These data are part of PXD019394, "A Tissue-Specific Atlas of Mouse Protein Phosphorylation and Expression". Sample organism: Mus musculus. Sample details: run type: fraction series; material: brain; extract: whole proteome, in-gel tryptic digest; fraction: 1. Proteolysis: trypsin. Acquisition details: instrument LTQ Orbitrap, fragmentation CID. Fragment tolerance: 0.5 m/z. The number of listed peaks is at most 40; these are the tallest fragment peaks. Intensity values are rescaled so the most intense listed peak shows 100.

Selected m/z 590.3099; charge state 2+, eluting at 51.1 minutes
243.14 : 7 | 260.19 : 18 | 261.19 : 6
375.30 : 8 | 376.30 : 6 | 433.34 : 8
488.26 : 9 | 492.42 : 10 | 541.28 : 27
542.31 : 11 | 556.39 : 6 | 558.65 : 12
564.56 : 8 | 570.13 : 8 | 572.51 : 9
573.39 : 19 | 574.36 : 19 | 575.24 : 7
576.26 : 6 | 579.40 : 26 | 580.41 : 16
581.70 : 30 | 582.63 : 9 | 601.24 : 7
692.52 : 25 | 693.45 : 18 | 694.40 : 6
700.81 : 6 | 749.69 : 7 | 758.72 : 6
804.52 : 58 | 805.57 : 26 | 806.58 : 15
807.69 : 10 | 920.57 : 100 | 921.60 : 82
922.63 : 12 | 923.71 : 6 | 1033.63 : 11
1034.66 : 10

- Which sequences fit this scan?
  VC(cam)DLIM(ox)TAIK - 99%

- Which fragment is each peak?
  y8 920.57 | p-H2O^2+ 581.70 | y7 805.57 | y5 579.40 | y6 692.52 | a5 573.39 | b2 or y2 260.19 | y7 13C 806.58 | b9 1033.63 | b4 488.26 | b3 375.30 | b5 601.24

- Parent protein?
  E3 ubiquitin-protein ligase HUWE1 (Huwe1, Q7TMY8), residues 1461 to 1470.